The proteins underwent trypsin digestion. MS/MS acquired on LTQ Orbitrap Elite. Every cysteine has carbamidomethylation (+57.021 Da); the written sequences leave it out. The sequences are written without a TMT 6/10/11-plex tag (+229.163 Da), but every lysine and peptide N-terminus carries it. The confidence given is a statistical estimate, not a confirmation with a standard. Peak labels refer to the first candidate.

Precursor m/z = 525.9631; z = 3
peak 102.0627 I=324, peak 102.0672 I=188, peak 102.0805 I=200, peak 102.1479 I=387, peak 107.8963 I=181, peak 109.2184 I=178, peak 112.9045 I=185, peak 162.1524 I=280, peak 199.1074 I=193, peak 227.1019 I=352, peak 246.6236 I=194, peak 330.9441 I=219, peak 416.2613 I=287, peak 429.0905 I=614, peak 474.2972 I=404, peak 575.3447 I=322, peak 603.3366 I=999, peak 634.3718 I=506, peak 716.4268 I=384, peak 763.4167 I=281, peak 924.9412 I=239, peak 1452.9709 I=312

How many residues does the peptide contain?
Number of residues: 12.

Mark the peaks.
  416.2613 y4
  634.3718 y6
  763.4167 y7
  474.2972 b2
  603.3366 b3
  716.4268 b4
  575.3447 a3
  199.1074 internal PE-CO
  227.1019 internal PE

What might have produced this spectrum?
MLELPEAFLAGR
Assignment confidence: 99%

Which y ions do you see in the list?
y4, y6 and y7.

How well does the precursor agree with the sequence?
That is an error of -1.2 ppm, since the calculated m/z is 525.9637.

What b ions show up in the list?
b2, b3 and b4.